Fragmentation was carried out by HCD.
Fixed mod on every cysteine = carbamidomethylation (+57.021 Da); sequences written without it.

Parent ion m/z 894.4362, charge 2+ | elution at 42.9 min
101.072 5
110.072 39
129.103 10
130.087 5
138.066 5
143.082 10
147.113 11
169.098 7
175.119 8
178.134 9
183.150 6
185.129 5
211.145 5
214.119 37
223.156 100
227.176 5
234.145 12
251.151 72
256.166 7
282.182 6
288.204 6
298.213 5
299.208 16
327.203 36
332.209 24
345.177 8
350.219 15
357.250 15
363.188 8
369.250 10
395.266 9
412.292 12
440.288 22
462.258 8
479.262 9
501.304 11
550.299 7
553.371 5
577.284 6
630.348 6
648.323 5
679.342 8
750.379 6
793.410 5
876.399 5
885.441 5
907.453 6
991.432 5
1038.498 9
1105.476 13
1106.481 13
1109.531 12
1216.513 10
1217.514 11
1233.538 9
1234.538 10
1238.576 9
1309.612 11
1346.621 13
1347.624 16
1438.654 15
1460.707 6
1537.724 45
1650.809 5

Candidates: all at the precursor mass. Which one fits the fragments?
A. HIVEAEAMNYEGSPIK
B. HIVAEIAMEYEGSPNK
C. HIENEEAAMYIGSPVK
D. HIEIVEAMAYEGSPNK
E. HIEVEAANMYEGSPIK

Chosen: A (HIVEAEAMNYEGSPIK). Matches among the b and y ions: 19 for A, 8 for B, 4 for C, 4 for D and 14 for E.

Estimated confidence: near certain
Annotated peaks: {"a2": 223.156, "b2": 251.151, "y14": 1537.724, "imm H": 110.072, "b3-H2O": 332.209, "y3": 357.250, "b3": 350.219, "y13": 1438.654, "y10": 1109.531, "y1": 147.113, "y12": 1309.612, "y5": 501.304, "y1-H2O": 129.103, "y11": 1238.576, "y9": 1038.498, "b4": 479.262, "b6": 679.342, "b5": 550.299, "y6": 630.348, "y8": 907.453, "b7": 750.379, "PI-CO internal": 183.150, "y15": 1650.809, "y1-NH3": 130.087, "y7": 793.410, "PI internal": 211.145}
Probably co-isolated: AAALLLQNDNNADVESK, 2+, precursor 893.45. Ions: b2 143.082, b3 214.119, y2 234.145, b4 327.203, y3 363.188, b5 440.288, y4 462.258, b6 553.371, y5 577.284, y6 648.323, y9 991.432, y10 1105.476, y11 1233.538, y12 1346.621